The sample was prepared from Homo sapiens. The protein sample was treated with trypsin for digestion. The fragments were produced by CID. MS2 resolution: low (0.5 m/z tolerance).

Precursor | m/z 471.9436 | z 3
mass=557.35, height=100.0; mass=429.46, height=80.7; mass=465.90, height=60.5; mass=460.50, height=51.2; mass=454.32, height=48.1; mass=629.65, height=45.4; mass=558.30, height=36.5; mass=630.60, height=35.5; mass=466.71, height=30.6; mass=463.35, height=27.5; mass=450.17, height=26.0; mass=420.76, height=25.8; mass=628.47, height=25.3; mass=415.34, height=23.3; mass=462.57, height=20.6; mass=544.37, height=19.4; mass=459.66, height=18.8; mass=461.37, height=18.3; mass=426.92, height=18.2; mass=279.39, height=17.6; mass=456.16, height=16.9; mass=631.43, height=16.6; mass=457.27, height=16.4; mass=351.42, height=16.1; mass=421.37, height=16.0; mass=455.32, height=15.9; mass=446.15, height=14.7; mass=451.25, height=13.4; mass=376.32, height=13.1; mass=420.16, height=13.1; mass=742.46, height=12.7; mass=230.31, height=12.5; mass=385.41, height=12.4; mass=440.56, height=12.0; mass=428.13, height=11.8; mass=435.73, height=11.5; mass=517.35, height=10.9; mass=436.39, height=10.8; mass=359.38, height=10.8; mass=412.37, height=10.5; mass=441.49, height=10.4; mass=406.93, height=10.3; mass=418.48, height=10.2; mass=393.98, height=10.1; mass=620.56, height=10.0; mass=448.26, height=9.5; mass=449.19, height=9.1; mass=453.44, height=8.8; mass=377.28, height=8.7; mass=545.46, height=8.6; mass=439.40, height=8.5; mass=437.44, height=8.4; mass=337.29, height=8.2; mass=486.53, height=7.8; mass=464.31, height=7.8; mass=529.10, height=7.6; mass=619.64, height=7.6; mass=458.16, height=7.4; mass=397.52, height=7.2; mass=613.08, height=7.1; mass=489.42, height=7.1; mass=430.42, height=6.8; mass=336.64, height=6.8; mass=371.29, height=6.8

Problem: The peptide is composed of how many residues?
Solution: 10 residues.

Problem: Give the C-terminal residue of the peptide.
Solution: It is arginine (R).

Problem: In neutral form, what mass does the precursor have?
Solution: 1412.809 Da [(m/z − 1.00728) × 3].

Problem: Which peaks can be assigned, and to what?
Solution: 279.39 is y5(2+); 359.38 is y3; 393.98 is b4(2+); 429.46 is b5(2+); 435.73 is y8(2+); 460.50 is y4; 461.37 is y4+i; 465.90 is prec-H2O(3+); 544.37 is b2; 545.46 is b2+i; 557.35 is y5; 558.30 is y5+i; 620.56 is b9(2+); 628.47 is y6; 742.46 is y7

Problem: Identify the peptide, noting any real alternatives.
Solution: WK(tmt)QNAPTLAR [secure]